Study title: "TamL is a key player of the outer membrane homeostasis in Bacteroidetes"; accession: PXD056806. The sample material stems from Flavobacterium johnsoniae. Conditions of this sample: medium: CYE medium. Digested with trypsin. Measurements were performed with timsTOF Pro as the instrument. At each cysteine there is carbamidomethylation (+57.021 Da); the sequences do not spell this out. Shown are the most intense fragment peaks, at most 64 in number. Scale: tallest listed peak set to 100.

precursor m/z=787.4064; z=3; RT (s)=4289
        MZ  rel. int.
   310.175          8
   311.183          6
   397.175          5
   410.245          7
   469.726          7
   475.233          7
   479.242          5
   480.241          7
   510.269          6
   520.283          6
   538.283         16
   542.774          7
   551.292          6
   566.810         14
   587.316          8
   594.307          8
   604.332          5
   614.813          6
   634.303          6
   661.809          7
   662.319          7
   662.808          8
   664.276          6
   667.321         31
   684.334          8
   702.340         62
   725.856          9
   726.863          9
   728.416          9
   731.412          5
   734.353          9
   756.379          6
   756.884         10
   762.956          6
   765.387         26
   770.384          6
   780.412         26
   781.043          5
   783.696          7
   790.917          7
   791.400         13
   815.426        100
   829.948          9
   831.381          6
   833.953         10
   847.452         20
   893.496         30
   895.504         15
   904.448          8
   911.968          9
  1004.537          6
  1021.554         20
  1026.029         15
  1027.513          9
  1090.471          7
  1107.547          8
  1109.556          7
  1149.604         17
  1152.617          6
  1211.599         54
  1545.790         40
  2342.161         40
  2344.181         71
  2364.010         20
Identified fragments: b7 at 815.426, b6 at 702.340, b11 at 1211.599, y13 at 1545.790, y5 at 667.321, y7 at 893.496, y6 at 780.412, b15²⁺ at 847.452, y8 at 1021.554, y9 at 1149.604, y4 at 538.283, b18²⁺ at 1026.029, b16²⁺ at 911.968, y14²⁺ at 829.948, b13-NH3²⁺ at 725.856, b13²⁺ at 734.353, b5 at 587.316, y2 at 310.175, b6-H2O at 684.334, b19²⁺ at 1107.547, b14²⁺ at 790.917, b12-NH3²⁺ at 661.809, y8-NH3 at 1004.537, y4-H2O at 520.283
Best candidate: SRTELDLPGNQQQLLEEVYK (confident, 99%)
Monoisotopic mass: 2359.2020 Da
Mass error: -1.9 ppm
Matched intensity: 55%
Bond coverage: 11 of 19
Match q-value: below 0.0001
Protein's organism: Flavobacterium johnsoniae
Precursor neutral mass: 2359.197 Da
Order not shown by the fragments: S1-L5, P8-Q11, E17-V18